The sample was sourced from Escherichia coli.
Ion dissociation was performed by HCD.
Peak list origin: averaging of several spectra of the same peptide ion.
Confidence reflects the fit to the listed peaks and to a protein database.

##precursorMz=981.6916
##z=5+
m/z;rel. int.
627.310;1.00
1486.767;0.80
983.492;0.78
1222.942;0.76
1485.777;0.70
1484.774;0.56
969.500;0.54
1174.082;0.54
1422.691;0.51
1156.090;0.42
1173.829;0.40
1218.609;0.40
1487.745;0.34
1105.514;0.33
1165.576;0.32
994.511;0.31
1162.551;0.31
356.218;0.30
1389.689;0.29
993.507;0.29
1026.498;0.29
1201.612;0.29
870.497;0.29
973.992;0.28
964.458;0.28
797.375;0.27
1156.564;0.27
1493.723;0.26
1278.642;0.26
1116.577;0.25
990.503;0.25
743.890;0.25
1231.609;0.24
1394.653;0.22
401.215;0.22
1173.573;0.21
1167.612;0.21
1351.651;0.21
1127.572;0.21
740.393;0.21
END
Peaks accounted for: 1201.612 -> y21-NH3++
Call: NVAQEYLNGHIPGAVFFDIEALSDHTSPLPHMLPRPETFAVAM[+15.9949]R - 30% / NVAQEYLNGHIPGAVFFDIEALSDHTSPLPHM[+15.9949]LPRPETFAVAMR - 30%
Same sequence; the site is what is uncertain.